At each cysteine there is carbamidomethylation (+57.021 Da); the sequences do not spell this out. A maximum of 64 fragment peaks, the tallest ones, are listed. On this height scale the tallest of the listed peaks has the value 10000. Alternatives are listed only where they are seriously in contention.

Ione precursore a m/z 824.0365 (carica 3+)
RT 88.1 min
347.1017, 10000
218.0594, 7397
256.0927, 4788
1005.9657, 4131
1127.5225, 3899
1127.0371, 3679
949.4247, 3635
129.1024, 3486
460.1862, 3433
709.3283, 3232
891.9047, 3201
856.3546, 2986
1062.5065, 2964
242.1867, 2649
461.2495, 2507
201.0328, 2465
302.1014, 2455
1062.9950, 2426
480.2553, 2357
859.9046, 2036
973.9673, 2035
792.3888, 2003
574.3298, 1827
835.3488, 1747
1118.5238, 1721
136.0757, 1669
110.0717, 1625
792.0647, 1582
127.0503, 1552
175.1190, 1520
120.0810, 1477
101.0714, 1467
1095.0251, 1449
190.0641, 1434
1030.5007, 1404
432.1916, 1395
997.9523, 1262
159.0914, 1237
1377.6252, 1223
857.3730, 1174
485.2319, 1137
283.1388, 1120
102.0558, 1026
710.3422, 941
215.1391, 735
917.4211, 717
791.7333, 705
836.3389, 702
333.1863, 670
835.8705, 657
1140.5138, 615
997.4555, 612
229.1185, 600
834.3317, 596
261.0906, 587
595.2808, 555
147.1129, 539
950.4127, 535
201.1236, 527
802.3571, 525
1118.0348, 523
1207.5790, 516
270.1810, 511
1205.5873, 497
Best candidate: GCEIIDIRDEEGNLM[+15.9949]NDFTGR - very high
Monoisotopic mass: 2469.0900 Da; Explained intensity: 58%; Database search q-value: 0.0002; Neutral mass: 2469.088 Da; Order not fixed by the main ion series: G1-C2, I7-E11, G12-N13, T19-G20
Fragment ions: 102.06 immonium E; 120.08 immonium F; 175.12 y_1; 190.06 a_2; 201.12 internal ID-CO; 218.06 b_2; 229.12 internal ID; 333.19 y_3; 347.10 b_3; 432.19 a_4; 460.19 b_4; 480.26 y_4; 485.23 y_8 2+; 595.28 y_5; 709.33 y_6; 856.35 y_7; 859.90 y_15-CH4SO 2+; 891.90 y_15 2+; 917.42 y_16-CH4SO 2+; 949.42 y_16 2+; 973.97 y_17-CH4SO 2+; 997.46 y_17-NH3 2+; 997.95 y_17-NH3 2+ 13C; 1005.97 y_17 2+; 1030.50 y_18-CH4SO 2+; 1062.51 y_18 2+; 1095.03 y_19-CH4SO 2+; 1118.03 y_19-H2O 2+; 1118.52 y_19-NH3 2+; 1127.04 y_19 2+; 1140.51 y_10

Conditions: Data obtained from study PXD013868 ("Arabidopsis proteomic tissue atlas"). The sample comes from Arabidopsis thaliana. Experimental condition: strain: Columbia-0; genotype: wild type. The proteins were cleaved with trypsin. Fragment spectra were generated by HCD and measured on Q Exactive HF.